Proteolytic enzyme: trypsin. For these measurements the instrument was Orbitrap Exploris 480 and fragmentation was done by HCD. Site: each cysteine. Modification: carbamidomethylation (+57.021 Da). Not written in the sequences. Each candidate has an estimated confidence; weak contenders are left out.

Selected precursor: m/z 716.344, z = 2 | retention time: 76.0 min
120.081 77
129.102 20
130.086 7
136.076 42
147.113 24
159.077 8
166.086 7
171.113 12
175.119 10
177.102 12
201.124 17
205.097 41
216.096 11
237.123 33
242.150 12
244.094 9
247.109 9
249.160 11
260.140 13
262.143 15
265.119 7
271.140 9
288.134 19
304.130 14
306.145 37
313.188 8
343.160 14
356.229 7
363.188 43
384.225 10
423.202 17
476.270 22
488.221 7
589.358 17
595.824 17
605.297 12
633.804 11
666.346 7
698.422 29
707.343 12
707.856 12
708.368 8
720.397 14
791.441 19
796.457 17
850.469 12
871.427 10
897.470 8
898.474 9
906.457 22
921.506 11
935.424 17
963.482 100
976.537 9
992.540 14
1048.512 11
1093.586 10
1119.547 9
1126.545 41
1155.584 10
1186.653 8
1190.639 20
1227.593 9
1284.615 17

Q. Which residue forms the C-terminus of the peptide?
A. K, lysine.

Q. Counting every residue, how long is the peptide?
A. It contains 13 residues.

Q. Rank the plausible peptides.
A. FGTYGDAMLITDK
ID confidence: 99%
Runners-up: nothing close

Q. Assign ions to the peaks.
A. imm(F) (120.081); y1-H2O+ (129.102); y1-NH3+ (130.086); imm(Y) (136.076); y1+ (147.113); GT internal (159.077); a2+ (177.102); b2+ (205.097); TY-CO internal (237.123); GDA internal (244.094); TY-H2O internal (247.109); y2+ (262.143); TY internal (265.119); b3-H2O+ (288.134); b3+ (306.145); y3+ (363.188); y4+ (476.270); y5+ (589.358); y11-H2O++ (605.297); y12-H2O++ (633.804); prec-H2O++ (707.343); y6+ (720.397); y7+ (791.441); y8+ (906.457); y9+ (963.482); y10+ (1126.545); y11+ (1227.593); y12+ (1284.615)

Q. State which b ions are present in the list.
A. b2 and b3.

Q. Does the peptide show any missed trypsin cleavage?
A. None were missed.

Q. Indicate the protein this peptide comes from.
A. S-adenosylmethionine:tRNA ribosyltransferase-isomerase (queA, A0A139LJ41, Bacteroides intestinalis), residues 340 to 352.

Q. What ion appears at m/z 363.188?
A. It is y3+ at m/z 363.188: the last 3 residues (TDK), charge 1+.